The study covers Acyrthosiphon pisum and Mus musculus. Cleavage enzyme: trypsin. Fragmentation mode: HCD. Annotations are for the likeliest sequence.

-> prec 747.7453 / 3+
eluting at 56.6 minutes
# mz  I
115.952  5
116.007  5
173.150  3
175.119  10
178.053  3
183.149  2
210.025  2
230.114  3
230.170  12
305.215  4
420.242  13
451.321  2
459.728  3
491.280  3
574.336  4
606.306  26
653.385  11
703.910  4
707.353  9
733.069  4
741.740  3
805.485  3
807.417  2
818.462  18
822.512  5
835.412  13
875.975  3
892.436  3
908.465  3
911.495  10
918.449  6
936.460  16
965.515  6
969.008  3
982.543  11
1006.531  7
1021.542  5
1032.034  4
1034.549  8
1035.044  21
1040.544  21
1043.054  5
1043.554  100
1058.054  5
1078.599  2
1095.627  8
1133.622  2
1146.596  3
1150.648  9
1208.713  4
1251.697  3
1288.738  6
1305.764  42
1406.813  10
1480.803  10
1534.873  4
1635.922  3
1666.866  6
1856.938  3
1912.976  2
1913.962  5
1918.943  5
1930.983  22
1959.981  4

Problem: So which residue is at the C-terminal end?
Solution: Arginine (R).

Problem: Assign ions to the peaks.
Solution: 175.119 = y1 +R, 822.512 = y4 +SQK[TMTpro], 982.543 = y5 +C[Carbamidomethyl], 1095.627 = y6 +L, 1208.713 = y7 +L, 1305.764 = y8 +P, 653.385 = y8(2+), 1406.813 = y9 +T, 703.910 = y9(2+), 1534.873 = y10 +Q, 1635.922 = y11 +T, 818.462 = y11(2+), 875.975 = y12(2+) +D, 911.495 = y13(2+) +A, 420.242 = b1 +[TMTpro]-D, 491.280 = b2 +A, 606.306 = b3 +D, 707.353 = b4 +T, 835.412 = b5 +Q, 936.460 = b6 +T, 1146.596 = b8 +PL, 805.485 = y4-NH3, 965.515 = y5-NH3, 1078.599 = y6-NH3, 1288.738 = y8-NH3, 918.449 = b6-H2O, 807.417 = a5, 908.465 = a6, 741.740 = parent-H2O(3+), 230.114 = internal-TQ, 305.215 = intact tag

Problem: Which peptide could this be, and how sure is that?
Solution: [TMTpro]-DADTQTPLLC[Carbamidomethyl]SQK[TMTpro]R (prob. 99%)

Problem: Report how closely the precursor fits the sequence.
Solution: The theoretical m/z is 747.7433, which gives an error of +2.7 ppm.